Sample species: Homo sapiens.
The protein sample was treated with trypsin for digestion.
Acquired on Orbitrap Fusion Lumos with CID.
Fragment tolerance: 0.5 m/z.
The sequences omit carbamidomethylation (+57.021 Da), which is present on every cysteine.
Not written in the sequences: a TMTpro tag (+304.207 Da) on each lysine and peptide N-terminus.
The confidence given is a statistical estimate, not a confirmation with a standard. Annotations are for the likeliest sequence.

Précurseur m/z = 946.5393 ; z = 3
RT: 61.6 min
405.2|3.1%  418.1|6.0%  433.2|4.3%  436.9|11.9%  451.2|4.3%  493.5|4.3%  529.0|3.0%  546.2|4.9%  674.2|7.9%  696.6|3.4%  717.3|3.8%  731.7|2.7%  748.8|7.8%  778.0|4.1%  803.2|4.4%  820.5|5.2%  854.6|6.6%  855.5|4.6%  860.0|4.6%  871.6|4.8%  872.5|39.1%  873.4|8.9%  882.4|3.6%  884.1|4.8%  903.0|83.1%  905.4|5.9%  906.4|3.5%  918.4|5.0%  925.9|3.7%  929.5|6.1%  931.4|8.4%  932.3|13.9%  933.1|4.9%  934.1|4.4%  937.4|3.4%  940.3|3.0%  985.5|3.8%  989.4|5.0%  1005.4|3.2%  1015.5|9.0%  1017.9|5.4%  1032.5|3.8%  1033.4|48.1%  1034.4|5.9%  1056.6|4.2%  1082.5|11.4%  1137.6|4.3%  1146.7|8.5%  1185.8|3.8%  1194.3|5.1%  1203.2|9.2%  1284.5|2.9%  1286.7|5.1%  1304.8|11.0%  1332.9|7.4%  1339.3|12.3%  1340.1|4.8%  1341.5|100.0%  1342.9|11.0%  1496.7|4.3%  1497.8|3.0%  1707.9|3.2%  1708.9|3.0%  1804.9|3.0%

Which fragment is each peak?
m/z 451.2: y(1)
m/z 872.5: y(5)
m/z 436.9: y(5)++
m/z 985.5: y(6)
m/z 1056.6: y(7)
m/z 1286.7: y(9)
m/z 1496.7: y(11)
m/z 748.8: y(11)++
m/z 1707.9: y(14)
m/z 1804.9: y(15)
m/z 903.0: y(15)++
m/z 1017.9: y(17)++
m/z 1082.5: y(18)++
m/z 1146.7: y(19)++
m/z 1203.2: y(20)++
m/z 546.2: b(2)
m/z 674.2: b(3)
m/z 803.2: b(4)
m/z 932.3: b(5)
m/z 1033.4: b(6)
m/z 1284.5: b(9)
m/z 1341.5: b(10)
m/z 1015.5: b(6)-H2O
m/z 882.4: b(14)-H2O++
m/z 405.2: a(1)
m/z 1005.4: a(6)
m/z 873.4: y(5) isotope
m/z 933.1: b(5) isotope
m/z 1034.4: b(6) isotope
m/z 1497.8: y(11) isotope
m/z 1708.9: y(14) isotope

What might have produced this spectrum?
QLQEETPPGGPLTEALPPARK
Chance of being right: 99%

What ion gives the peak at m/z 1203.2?
m/z 1203.2 is y(20)++: the last 20 residues (LQEETPPGGPLTEALPPARK), charge 2+.

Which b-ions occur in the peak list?
b2, b3, b4, b5, b6, b9 and b10.